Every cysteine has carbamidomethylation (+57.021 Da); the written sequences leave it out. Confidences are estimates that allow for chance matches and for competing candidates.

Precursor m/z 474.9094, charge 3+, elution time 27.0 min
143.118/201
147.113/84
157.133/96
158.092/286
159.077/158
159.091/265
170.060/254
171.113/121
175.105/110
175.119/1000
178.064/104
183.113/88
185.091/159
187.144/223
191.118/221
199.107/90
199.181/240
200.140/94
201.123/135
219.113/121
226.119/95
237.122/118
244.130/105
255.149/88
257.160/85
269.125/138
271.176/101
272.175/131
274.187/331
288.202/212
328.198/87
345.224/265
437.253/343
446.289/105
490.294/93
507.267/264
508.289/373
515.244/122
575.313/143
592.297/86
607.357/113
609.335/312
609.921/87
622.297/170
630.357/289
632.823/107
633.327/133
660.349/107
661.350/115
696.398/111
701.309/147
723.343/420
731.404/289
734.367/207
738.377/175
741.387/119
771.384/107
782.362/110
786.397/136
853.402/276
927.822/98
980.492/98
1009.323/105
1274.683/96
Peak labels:
158.092	y1-NH3
159.077	b2
175.119	y1
271.176	y2-NH3
288.202	y2
328.198	y3-NH3
345.224	y3
508.289	y4
609.335	y5
632.823	y10 2+
633.327	y10 2+ isotope
701.309	b6
Peptide: GTERPCLTYGLR
Confidence in the match: high
Also possible: none in contention
Modifications: only the fixed ones
Molecular formula: C60H99N19O19S
Precursor mass error: -1.5 ppm
Explained intensity: 28%
Backbone bonds with an ion: 7 of 11
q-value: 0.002
Protein: Cys-Gly metallodipeptidase dug1 (MMYC01_205221, A0A175W7S5)
Position in protein: 199-210
Taxon: Madurella mycetomatis
Precursor neutral mass: 1421.706 Da
Order not shown by the fragments: G1-T2, E3-C6

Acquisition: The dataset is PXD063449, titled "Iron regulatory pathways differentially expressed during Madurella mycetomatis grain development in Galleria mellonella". Sample species: Madurella mycetomatis. Mycelia grown 7 days in iron-deplete medium, ground in liquid nitrogen, SDS lysis, FASP tryptic digest; 250 ng peptides on Dionex RSLCnano with Q Exactive, 2 h 13 min gradient, Top15 DDA; Proteome Discoverer search. Experimental condition: strain: MM55; material: mycelia; treatment: iron limitation; time: 7 days; medium: iron-deplete yeast nitrogen base with glucose and glutamine, pH 6.5; extract: SDS lysate, FASP tryptic digest. Digestion was done with trypsin. Recorded with HCD fragmentation (instrument: Q Exactive).